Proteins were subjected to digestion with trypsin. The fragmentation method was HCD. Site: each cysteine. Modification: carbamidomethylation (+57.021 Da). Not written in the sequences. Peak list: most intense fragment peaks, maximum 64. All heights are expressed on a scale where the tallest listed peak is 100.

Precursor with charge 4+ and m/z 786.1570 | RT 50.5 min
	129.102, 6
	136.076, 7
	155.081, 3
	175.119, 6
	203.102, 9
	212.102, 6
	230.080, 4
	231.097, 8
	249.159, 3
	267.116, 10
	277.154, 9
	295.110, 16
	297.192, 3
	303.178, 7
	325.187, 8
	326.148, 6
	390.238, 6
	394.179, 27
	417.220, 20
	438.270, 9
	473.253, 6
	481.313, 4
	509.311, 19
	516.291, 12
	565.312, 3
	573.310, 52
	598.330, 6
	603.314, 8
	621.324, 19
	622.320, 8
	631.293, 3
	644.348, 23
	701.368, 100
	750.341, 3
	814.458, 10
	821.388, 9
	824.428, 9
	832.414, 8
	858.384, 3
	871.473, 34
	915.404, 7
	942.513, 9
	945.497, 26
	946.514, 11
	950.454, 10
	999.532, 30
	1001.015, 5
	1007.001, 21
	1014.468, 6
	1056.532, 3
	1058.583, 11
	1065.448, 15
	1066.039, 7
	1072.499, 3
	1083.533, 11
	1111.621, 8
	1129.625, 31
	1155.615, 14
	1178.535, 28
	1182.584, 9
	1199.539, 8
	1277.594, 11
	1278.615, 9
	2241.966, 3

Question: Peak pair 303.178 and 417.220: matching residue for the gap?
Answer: A difference of 114.042 is observed; it matches asparagine (N), residue mass 114.043.

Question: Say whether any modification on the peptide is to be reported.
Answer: No, there is none to report.

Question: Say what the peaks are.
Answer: 136.076 imm(Y), 155.081 internal-PG, 175.119 y(1), 212.102 internal-PGG, 303.178 y(2), 325.187 internal-LPGG, 326.148 internal-PGGN, 417.220 y(3), 438.270 internal-PGGLL, 473.253 b(9)++, 509.311 internal-PGGLLA, 516.291 y(4), 565.312 b(11)++, 573.310 y(5), 603.314 b(5)-H2O, 621.324 b(5), 644.348 y(6), 701.368 y(7), 814.458 y(8), 832.414 b(8), 871.473 y(9), 942.513 y(10), 945.497 b(9), 999.532 y(11), 1007.001 y(23)++, 1058.583 b(10), 1111.621 b(11)-H2O, 1129.625 b(11), 1155.615 y(13)

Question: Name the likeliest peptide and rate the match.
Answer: DKYTLPGGLLAPGGNSMASGVGVGAGLGAGVNQR (99%)

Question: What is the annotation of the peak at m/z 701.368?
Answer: m/z 701.368 = y(7); the last 7 residues (GAGVNQR), charge 1+.

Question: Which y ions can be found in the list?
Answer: y1, y2, y3, y4, y5, y6, y7, y8, y9, y10, y11, y13 and y23.

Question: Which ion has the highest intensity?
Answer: m/z 701.368 is y(7): the last 7 residues (GAGVNQR), charge 1+.

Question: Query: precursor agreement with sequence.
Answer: Compared with the calculated m/z (786.1582), the error amounts to -1.5 ppm.